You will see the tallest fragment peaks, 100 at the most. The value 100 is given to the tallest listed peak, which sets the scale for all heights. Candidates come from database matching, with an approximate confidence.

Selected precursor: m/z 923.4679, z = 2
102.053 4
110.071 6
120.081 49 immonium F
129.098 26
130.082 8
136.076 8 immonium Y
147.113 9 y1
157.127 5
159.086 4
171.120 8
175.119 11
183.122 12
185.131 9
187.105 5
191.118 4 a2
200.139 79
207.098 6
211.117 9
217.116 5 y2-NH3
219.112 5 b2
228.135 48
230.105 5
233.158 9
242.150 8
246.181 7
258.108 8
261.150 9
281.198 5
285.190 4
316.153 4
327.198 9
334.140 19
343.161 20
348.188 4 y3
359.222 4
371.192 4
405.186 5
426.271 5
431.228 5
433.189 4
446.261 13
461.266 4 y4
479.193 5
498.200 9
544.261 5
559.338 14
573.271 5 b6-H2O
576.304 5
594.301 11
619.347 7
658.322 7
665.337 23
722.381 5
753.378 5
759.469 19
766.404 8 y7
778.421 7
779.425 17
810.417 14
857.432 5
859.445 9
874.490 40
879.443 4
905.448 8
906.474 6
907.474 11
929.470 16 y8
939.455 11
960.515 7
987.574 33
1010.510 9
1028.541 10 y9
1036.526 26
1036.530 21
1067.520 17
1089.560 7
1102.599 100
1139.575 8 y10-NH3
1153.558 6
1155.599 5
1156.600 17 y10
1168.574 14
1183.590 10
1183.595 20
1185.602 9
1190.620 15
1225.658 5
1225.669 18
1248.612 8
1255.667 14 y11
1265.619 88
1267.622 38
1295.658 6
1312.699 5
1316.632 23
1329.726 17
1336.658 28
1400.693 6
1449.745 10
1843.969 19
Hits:
1. FAGSEVVQVYFSALNSK - 90%
Elemental formula: C85H128N20O26
Calculated monoisotopic mass: 1844.9309 Da
Error: -5.2 ppm
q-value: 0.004
Residues whose order the peaks leave open: F1-A2, G3-V6, F11-A13, N15-S16

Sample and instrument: The enzyme used for digestion was trypsin.